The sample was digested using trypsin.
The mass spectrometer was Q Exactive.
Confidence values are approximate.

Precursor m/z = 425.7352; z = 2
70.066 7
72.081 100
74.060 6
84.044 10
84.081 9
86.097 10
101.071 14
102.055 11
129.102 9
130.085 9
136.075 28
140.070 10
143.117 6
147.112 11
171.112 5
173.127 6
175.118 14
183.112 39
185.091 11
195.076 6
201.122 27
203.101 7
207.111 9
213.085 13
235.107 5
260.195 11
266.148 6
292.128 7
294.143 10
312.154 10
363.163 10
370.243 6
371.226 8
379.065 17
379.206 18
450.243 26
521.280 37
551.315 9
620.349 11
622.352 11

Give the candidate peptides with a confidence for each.
EVAYQIK
How sure: 98%

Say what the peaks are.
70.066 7 ?
72.081 100 immonium V
74.060 6 ?
84.044 10 immonium E-H2O
84.081 9 immonium K-NH3
86.097 10 immonium L/I
101.071 14 immonium Q
102.055 11 a1
129.102 9 y1-H2O
130.085 9 y1-NH3
136.075 28 immonium Y
140.070 10 ?
143.117 6 int. VA-CO
147.112 11 y1
171.112 5 int. VA
173.127 6 ?
175.118 14 ?
183.112 39 ?
185.091 11 ?
195.076 6 ?
201.122 27 a2
203.101 7 ?
207.111 9 int. AY-CO
213.085 13 ?
235.107 5 int. AY
260.195 11 y2
266.148 6 ?
292.128 7 int. YQ
294.143 10 ?
312.154 10 ?
363.163 10 ?
370.243 6 y3-H2O
371.226 8 y3-NH3
379.065 17 ?
379.206 18 ?
450.243 26 ?
521.280 37 ?
551.315 9 y4
620.349 11 ?
622.352 11 y5
Further peaks fit a co-eluting peptide: ETVAAGFR [z=2] - 175.118 y1 | 379.206 y3 | 450.243 y4 | 521.280 y5 | 620.349 y6